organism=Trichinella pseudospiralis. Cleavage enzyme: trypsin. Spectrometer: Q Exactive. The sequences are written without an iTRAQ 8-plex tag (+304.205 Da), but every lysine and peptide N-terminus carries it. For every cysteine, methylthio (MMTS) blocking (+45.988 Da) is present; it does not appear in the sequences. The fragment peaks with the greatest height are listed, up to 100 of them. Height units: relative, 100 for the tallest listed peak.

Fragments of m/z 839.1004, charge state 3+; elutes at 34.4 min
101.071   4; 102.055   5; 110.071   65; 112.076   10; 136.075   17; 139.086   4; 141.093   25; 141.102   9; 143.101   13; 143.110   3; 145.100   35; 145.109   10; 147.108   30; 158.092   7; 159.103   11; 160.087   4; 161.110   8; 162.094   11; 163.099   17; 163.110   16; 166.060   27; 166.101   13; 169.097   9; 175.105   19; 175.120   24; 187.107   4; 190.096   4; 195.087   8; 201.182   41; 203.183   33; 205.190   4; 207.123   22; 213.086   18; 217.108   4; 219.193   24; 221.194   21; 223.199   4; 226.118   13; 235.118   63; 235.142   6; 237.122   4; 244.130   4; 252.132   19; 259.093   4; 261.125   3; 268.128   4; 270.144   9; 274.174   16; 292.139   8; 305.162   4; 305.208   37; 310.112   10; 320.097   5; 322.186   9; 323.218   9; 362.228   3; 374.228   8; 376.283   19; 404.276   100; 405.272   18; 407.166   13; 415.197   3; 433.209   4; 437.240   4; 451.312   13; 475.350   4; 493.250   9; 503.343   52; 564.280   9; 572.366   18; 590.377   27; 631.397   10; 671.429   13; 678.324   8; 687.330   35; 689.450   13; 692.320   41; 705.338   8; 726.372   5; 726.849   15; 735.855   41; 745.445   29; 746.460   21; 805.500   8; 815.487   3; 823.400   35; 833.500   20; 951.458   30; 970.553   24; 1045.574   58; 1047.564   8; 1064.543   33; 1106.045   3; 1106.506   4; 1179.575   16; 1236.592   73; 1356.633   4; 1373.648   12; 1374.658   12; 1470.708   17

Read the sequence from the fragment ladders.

Given a precursor m/z of 839.1004 and a charge of 3+, the neutral mass equals 2514.279 Da.

Series: y; read from: C-terminus; start: water plus a proton (19.018):
y1 175.120: +156.102 = R
y2 322.186: +147.066 = F
y ion 823.400: +501.214 = a gap, left open
y ion 951.458: +128.058 = Q
y ion 1064.543: +113.085 = L/I
y ion 1179.575: +115.032 = D
y ion 1236.592: +57.017 = G
y ion 1373.648: +137.056 = H
y ion 1470.708: +97.060 = P
The last y ion falls 1044.58 short of MH+, which corresponds to a gap, left open

b series, read from the N-terminus, starting from a proton (1.007):
b1 404.276: +403.269 = V with the terminal +304.21
b2 503.343: +99.067 = V
b3 590.377: +87.034 = S
b4 689.450: +99.073 = V
b5 746.460: +57.010 = G
b6 833.500: +87.040 = S
b8 1045.574: +212.074 = a gap, perhaps D + P

From these steps alone: VVSVGS[212.074 Da]PHGDLQ[501.214 Da]FR. L = Leu or Ile.

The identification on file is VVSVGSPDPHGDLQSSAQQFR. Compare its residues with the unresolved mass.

212.074 Da is PD, whose residues add up to 212.080.
501.214 Da is SSAQQ, whose residues add up to 501.218.
Its calculated mass is 2514.277 Da, and the precursor gives 2514.279.

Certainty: near certain, 99%
Peak assignments: [(175.120, "y1"), (322.186, "y2"), (823.400, "y7"), (951.458, "y8"), (1064.543, "y9"), (1179.575, "y10"), (1236.592, "y11"), (1373.648, "y12"), (687.330, "y12^2"), (1470.708, "y13"), (735.855, "y13^2"), (404.276, "b1"), (503.343, "b2"), (590.377, "b3"), (689.450, "b4"), (746.460, "b5"), (833.500, "b6"), (1045.574, "b8"), (726.372, "b12^2"), (158.092, "y1-NH3"), (305.162, "y2-NH3"), (217.108, "y3-NH3^2"), (1356.633, "y12-NH3"), (678.324, "y12-H2O^2"), (726.849, "y13-H2O^2"), (572.366, "b3-H2O"), (671.429, "b4-H2O"), (815.487, "b6-H2O"), (376.283, "a1"), (475.350, "a2"), (805.500, "a6"), (169.097, "internal VS-H2O"), (187.107, "internal VS"), (195.087, "internal HG"), (207.123, "internal PH-CO"), (213.086, "internal PD"), (226.118, "internal SVG-H2O"), (235.118, "internal PH"), (244.130, "internal SVG"), (292.139, "internal PHG"), (310.112, "internal HGD"), (407.166, "internal DPHG"), (101.071, "immonium Q"), (110.071, "immonium H"), (1374.658, "y12 iso1")]